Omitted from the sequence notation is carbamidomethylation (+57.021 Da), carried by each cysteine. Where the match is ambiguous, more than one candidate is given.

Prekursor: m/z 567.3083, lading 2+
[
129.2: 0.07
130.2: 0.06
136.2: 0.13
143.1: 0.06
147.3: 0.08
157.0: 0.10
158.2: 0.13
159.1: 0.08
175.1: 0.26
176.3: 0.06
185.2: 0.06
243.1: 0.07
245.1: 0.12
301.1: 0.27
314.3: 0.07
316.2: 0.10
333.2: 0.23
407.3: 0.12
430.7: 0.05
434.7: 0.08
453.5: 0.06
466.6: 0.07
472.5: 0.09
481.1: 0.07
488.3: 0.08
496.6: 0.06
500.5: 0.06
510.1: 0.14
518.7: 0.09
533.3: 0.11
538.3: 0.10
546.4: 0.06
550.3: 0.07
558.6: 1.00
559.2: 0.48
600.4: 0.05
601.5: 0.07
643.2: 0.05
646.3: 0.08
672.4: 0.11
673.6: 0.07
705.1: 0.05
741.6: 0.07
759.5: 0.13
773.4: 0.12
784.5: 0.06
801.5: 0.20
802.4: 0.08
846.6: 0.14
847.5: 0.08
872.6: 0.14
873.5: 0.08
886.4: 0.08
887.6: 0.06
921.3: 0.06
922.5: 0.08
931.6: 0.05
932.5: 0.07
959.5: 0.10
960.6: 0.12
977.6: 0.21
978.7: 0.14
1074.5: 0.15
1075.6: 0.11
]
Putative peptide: RMSLLAEASR (0.99)
Mods: none | Calculated monoisotopic mass: 1132.6023 Da | Precursor mass error: -0.2 ppm | Share of listed intensity explained: 58% | Backbone bonds with an ion: 9 of 9 | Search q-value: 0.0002 | Precursor neutral mass: 1132.602 Da
Peak identities: y1 = 175.1, y3 = 333.2, y5 = 533.3, y6 = 646.3, y7 = 759.5, y8 = 846.6, y9 = 977.6, b4 = 488.3, b5 = 601.5, b6 = 672.4, b7 = 801.5, b8 = 872.6, b9 = 959.5, y1-17 = 158.2, y2-17 = 245.1, y3-17 = 316.2, y9-17 = 960.6, b7-17 = 784.5, a1 = 129.2, a9 = 931.6, parent-18^2 = 558.6, parent-17^2 = 559.2, b7+i = 802.4, y8+i = 847.5, b8+i = 873.5, y9+i = 978.7

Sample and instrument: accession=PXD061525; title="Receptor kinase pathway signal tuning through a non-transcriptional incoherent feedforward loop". Derived from Arabidopsis thaliana. Protein digestion was performed with trypsin. Measurements were performed with Orbitrap Fusion as the instrument. Fragment m/z values are accurate only to about 0.5.